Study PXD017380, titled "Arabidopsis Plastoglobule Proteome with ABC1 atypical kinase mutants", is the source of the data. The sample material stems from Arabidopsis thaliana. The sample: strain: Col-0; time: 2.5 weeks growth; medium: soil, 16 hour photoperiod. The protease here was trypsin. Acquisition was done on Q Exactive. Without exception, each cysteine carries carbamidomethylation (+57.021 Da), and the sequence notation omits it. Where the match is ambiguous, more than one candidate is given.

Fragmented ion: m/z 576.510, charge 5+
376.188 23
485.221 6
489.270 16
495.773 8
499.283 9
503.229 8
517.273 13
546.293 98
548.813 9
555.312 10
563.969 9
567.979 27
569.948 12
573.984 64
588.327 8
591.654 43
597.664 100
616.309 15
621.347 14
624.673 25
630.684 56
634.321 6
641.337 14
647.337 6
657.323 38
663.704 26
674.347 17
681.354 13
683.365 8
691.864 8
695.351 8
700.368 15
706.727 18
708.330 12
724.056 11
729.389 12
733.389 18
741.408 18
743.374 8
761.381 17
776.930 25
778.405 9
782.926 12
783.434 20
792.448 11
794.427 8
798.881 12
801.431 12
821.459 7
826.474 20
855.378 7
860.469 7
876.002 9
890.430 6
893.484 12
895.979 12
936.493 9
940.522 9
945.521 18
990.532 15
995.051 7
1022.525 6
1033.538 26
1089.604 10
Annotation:
mz,ion
376.188,y3+
489.270,y4+
546.293,y5+
674.347,y6+
761.381,y7+
890.430,y8+
503.229,b4+
616.309,b5+
801.431,b7+
499.283,b9++
548.813,b10++
691.864,b13++
860.469,b16++
573.984,b16+++
895.979,b17++
597.664,b17+++
945.521,b18++
630.684,b18+++
995.051,b19++
663.704,b19+++
706.727,b20+++
778.405,b22+++
657.323,y6-NH3+
743.374,y7-H2O+
485.221,b4-H2O+
683.365,b13-NH3++
733.389,b14-H2O++
782.926,b15-H2O++
783.434,b15-NH3++
936.493,b18-H2O++
Peptide candidates: {"THTYIGKPVVTNATVHAVVESQGLNDK": 0.99}
Modified residues: none; Calculated mass: 2877.4985 Da; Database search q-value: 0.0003; Residues the ladder does not order: T1-Y4, G6-K7, P8-V9, T11-A13, T14-H16, N25-K27